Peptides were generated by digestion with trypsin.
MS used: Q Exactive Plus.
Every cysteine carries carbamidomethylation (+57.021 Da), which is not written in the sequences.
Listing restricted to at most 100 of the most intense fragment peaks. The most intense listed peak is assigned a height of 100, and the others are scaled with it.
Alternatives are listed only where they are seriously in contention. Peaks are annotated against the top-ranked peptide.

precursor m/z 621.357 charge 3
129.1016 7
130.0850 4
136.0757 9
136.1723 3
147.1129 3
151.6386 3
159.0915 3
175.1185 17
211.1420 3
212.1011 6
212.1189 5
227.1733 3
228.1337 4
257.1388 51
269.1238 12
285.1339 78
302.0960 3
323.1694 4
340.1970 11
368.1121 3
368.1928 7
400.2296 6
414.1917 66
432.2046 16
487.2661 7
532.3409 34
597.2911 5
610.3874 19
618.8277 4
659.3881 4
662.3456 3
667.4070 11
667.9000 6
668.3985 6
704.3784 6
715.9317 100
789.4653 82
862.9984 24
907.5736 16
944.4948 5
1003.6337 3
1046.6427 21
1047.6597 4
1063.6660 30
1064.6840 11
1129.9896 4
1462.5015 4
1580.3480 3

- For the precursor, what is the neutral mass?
  Neutral mass: 1861.049 Da; formula: (m/z − 1.00728) × 3.

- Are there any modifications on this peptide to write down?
  The answer is no.

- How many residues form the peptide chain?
  A total of 16 residues.

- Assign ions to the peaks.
  175.1185 is y1 +R, 400.2296 is y3 +PQ, 1063.6660 is y9, 532.3409 is y9²⁺, 610.3874 is y11²⁺ +GV, 667.4070 is y12²⁺ +N, 715.9317 is y13²⁺ +P, 789.4653 is y14²⁺ +F, 862.9984 is y15²⁺ +F, 285.1339 is b2 +HF, 432.2046 is b3 +F, 1046.6427 is y9-NH3, 414.1917 is b3-H2O, 257.1388 is a2, 211.1420 is PI internal, 212.1011 is PN internal, 269.1238 is PNG internal, 368.1928 is PNGV internal

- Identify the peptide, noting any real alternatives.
  HFFPNGVPIVVVRPQR, probability 99%

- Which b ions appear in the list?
  b2 and b3.

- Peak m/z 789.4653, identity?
  The peak at m/z 789.4653 comes from y14²⁺, that is, the last 14 residues (FPNGVPIVVVRPQR), charge 2+.